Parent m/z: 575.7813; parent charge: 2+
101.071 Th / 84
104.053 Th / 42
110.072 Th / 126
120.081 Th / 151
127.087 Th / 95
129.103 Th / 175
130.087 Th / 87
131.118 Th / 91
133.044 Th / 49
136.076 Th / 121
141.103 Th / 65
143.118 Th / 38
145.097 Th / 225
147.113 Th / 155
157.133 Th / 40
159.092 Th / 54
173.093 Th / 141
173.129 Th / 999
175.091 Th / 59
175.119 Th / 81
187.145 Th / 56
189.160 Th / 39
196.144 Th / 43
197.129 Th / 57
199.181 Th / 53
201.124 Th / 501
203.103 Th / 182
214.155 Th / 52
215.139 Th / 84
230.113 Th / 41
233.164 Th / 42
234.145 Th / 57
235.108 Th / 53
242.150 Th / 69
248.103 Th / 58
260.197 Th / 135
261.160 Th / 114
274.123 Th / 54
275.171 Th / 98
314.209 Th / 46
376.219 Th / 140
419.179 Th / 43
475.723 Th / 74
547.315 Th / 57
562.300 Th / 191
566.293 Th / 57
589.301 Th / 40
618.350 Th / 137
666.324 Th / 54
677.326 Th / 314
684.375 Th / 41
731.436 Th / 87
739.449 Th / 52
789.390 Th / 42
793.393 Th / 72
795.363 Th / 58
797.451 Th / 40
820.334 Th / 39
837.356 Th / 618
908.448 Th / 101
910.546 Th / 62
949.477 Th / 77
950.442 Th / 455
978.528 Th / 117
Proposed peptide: SLLC[Carbamidomethyl]DWTGAK (99%)
Molecular formula: C50H79N13O16S | Calculated mass: 1149.5488 Da | Error: -0.7 ppm | Organism: Gallus gallus | Order taken from the database: S1-L2, G8-A9
Ions assigned:
147.11 y1
275.17 y3
376.22 y4
562.30 y5
677.33 y6
837.36 y7
419.18 y7^2
950.44 y8
475.72 y8^2
201.12 b2
314.21 b3
129.10 y1-18
130.09 y1-17
820.33 y7-17
173.13 a2
230.11 int. TGA
274.12 int. LC[Carbamidomethyl]
133.04 C(cam) immonium
159.09 W immonium

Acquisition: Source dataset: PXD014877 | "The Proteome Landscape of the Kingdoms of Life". The proteins underwent trypsin digestion. The fragmentation method was HCD, and the measurements were made on Q Exactive.